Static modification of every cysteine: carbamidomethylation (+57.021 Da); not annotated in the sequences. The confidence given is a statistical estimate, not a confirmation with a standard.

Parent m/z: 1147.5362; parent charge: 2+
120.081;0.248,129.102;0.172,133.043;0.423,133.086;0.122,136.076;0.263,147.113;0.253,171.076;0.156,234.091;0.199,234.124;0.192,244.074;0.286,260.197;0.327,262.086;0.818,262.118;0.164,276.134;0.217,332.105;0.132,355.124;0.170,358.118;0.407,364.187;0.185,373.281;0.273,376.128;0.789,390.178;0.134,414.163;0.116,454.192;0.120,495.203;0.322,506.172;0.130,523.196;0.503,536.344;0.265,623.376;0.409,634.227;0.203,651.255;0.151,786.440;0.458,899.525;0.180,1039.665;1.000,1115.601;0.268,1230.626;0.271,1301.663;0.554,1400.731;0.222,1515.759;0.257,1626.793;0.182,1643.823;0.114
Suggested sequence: CTNFQQDVADSEIYSYLLK
Posterior probability: 99%
Competing matches: n/a
Modifications: only the fixed ones; Formula: C101H152N24O35S; Explained intensity: 85%; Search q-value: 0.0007; Measured neutral mass: 2293.058 Da
What each peak is:
120.081;0.248 <imm F>,129.102;0.172 <y1-H2O>,133.043;0.423 <a1>,133.086;0.122 <?>,136.076;0.263 <imm Y>,147.113;0.253 <y1>,171.076;0.156 <?>,234.091;0.199 <a2>,234.124;0.192 <int NF-CO>,244.074;0.286 <b2-H2O>,260.197;0.327 <y2>,262.086;0.818 <b2>,262.118;0.164 <int NF>,276.134;0.217 <int FQ>,332.105;0.132 <?>,355.124;0.170 <?>,358.118;0.407 <b3-H2O>,364.187;0.185 <int IYS>,373.281;0.273 <y3>,376.128;0.789 <b3>,390.178;0.134 <int NFQ>,414.163;0.116 <int YSY>,454.192;0.120 <?>,495.203;0.322 <a4>,506.172;0.130 <b4-NH3>,523.196;0.503 <b4>,536.344;0.265 <y4>,623.376;0.409 <y5>,634.227;0.203 <b5-NH3>,651.255;0.151 <b5>,786.440;0.458 <y6>,899.525;0.180 <y7>,1039.665;1.000 <?>,1115.601;0.268 <y9>,1230.626;0.271 <y10>,1301.663;0.554 <y11>,1400.731;0.222 <y12>,1515.759;0.257 <y13>,1626.793;0.182 <y14-NH3>,1643.823;0.114 <y14>

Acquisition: Organisms in this study: Spodoptera frugiperda and Trichoplusia ni. Experimental condition: strain: Sf21; material: cells; extract: tryptic peptides, high pH reversed-phase prefractionated; method: MaxQuant Andromeda peak list, HCD FTMS. Digestion: trypsin. Processing: isotope clusters collapsed and converted to charge 1; other peaks left as measured.